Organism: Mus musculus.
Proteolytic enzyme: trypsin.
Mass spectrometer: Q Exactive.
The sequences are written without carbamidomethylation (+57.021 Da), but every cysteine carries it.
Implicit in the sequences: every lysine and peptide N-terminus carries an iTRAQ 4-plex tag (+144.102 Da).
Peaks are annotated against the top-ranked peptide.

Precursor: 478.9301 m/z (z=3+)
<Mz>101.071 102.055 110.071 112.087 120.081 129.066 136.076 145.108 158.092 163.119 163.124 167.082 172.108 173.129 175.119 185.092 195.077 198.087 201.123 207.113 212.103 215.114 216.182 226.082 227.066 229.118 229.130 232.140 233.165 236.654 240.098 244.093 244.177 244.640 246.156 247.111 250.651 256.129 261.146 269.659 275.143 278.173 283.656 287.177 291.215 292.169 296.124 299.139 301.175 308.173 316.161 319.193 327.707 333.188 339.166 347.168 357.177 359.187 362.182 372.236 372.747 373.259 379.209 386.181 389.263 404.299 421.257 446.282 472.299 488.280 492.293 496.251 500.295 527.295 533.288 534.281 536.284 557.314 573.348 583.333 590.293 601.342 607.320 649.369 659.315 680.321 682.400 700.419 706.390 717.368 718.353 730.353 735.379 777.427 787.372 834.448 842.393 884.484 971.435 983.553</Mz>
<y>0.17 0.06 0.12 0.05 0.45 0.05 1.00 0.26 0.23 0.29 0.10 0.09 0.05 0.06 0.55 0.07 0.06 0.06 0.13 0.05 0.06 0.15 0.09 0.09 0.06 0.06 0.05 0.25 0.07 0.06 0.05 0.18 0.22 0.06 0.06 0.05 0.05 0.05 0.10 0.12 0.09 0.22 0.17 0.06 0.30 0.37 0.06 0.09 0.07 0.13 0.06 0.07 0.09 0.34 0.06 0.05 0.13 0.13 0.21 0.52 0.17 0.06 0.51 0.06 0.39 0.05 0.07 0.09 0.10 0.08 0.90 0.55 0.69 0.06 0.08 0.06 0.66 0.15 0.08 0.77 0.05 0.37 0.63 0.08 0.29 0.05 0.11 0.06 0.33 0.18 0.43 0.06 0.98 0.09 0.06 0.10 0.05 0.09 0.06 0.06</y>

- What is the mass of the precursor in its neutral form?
  1433.768 Da; that is (m/z − 1.00728) times 3.

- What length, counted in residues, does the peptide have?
  11 residues.

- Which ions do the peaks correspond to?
  175.119,y1
232.140,y2
379.209,y3
492.293,y4
607.320,y5
735.379,y6
834.448,y7
244.177,b1
372.236,b2
500.295,b3
601.342,b4
158.092,y1-NH3
215.114,y2-NH3
362.182,y3-NH3
590.293,y5-NH3
717.368,y6-H2O
718.353,y6-NH3
359.187,y6-H2O^2
583.333,b4-H2O
682.400,b5-H2O
216.182,a1
472.299,a3
573.348,a4
173.129,internal TV-CO
201.123,internal TV
229.118,internal DL
244.093,internal QD
357.177,internal QDL
101.071,immonium Q
112.087,immonium R-NH3
120.081,immonium F
145.108,tag ion

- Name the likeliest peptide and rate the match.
  VQQTVQDLFGR - 0.99

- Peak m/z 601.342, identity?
  Assignment for m/z 601.342: b4, i.e. the first 4 residues (VQQT), charge 1+.

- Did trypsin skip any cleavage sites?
  Missed sites: 0.

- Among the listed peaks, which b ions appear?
  b1, b2, b3 and b4.

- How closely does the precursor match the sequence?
  Computed m/z 478.9322, giving -4.4 ppm error.